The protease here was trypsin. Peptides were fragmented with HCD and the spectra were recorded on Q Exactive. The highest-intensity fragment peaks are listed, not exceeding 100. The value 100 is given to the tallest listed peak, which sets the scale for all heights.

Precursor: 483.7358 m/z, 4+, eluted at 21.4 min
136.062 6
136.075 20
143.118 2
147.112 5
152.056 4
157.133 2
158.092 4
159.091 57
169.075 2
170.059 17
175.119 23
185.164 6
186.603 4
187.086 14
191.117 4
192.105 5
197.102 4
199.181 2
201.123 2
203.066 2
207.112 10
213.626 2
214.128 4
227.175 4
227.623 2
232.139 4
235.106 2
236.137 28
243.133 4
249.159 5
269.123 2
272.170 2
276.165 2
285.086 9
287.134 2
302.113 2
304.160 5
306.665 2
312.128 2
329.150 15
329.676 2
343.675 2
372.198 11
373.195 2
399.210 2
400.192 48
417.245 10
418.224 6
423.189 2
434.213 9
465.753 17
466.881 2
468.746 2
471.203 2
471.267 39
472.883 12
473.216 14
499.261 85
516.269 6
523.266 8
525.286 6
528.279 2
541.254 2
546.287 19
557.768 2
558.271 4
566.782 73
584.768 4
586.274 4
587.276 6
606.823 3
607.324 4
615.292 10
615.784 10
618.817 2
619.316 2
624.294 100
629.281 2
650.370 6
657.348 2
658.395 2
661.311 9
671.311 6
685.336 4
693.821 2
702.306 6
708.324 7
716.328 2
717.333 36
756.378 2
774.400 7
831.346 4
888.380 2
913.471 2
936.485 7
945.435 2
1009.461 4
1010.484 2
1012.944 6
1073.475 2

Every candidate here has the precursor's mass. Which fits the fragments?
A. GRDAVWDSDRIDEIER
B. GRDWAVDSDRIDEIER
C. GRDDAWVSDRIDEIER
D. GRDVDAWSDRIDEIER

The answer is GRDAVWDSDRIDEIER, option A. Counting the matched b and y ions gives 16 for A, 14 for B, 11 for C and 11 for D.

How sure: 0.99
Fragment matches: 158.092 [y1-NH3], 159.091 [immonium W], 175.119 [y1], 197.102 [b2-NH3], 203.066 [DS internal], 214.128 [b2], 243.133 [EI internal], 287.134 [y2-NH3], 302.113 [WD internal], 304.160 [y2], 312.128 [b3-NH3], 372.198 [a4], 400.192 [b4], 417.245 [y3], 465.753 [y7(2+)], 471.267 [a5], 499.261 [b5], 523.266 [y8(2+)], 528.279 [y4-H2O], 546.287 [y4], 558.271 [y9-NH3(2+)], 566.782 [y9(2+)], 615.292 [y10-H2O(2+)], 615.784 [y10-NH3(2+)], 624.294 [y10(2+)], 657.348 [a6], 661.311 [y5], 685.336 [b6], 693.821 [b12(2+)], 708.324 [y11-H2O(2+)], 717.333 [y11(2+)], 774.400 [y6], 913.471 [y7-NH3]